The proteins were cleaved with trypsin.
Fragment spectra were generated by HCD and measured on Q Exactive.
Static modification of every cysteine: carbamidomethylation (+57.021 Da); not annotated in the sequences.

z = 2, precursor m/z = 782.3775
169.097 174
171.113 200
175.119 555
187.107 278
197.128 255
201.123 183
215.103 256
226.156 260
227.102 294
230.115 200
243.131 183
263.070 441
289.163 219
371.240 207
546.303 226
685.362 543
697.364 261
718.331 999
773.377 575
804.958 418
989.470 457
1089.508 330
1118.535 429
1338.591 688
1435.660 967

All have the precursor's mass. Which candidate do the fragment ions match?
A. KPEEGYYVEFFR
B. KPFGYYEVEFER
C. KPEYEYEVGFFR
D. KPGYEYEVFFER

The peptide is KPGYEYEVFFER (D). Number of matched b and y ions: 6 for A, 5 for B, 5 for C and 8 for D.

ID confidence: near certain, 99%
Assigned peaks: 175.119 (y1) | 226.156 (b2) | 697.364 (y5) | 718.331 (y11++) | 773.377 (p-H2O++) | 989.470 (y7) | 1118.535 (y8) | 1338.591 (y10) | 1435.660 (y11)